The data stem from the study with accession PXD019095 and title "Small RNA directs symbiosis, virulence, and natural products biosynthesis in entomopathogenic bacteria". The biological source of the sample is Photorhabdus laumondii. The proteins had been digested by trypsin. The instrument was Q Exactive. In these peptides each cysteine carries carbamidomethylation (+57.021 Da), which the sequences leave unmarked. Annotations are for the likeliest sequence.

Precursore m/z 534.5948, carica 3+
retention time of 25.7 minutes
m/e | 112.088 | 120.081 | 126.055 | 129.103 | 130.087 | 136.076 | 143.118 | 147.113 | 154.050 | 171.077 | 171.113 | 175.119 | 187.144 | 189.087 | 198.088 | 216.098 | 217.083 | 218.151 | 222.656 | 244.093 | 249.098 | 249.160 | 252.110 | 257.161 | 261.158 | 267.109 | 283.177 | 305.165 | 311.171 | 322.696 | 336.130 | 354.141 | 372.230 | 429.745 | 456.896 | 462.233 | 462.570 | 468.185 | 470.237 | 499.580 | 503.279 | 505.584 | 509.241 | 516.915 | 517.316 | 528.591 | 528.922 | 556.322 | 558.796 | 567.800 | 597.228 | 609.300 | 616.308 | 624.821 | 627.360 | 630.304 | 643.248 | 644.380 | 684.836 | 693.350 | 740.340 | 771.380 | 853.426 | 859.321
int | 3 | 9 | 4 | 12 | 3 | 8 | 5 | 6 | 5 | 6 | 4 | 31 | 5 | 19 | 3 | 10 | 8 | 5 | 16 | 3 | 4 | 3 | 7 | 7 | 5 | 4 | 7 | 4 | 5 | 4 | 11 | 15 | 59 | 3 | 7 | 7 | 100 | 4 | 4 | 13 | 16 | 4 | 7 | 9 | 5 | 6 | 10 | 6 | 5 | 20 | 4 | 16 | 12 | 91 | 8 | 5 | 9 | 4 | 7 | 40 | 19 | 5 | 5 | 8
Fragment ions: 462.57: y11³⁺, 624.82: y10²⁺, 372.23: y6²⁺, 693.35: y11²⁺, 175.12: y1, 567.80: y9²⁺, 189.09: a2, 503.28: y8²⁺, 222.66: y3²⁺, 354.14: b3, 616.31: y10-NH3²⁺, 336.13: b3-H2O, 528.92: prec-NH3³⁺, 216.10: int NE-CO, 120.08: imm(F), 859.32: b7, 627.36: y5-NH3, 217.08: b2, 252.11: int HN, 684.84: y11-NH3²⁺, 556.32: y4-NH3, 528.59: prec-H2O³⁺, 558.80: y9-H2O²⁺, 143.12: int VA-CO, 468.19: b4, 597.23: b5, 171.11: int VA, 505.58: y12³⁺, 249.10: int EH-H2O, 322.70: y5²⁺, 267.11: int EH, 644.38: y5, 112.09: imm(R-NH3), 429.75: y7²⁺, 244.09: int NE
Best hit: SEHNEFDVAELRR 0.99
Modified residues: none
Elemental formula: C67H104N22O24
Precursor mass error: +2.0 ppm
Explained intensity: 74%
Cleavages seen: 10 of 12
From protein: Pyridoxine/pyridoxamine 5'-phosphate oxidase (pdxH, Q7N3W5)
Residues: 2-14
Measured neutral mass: 1600.763 Da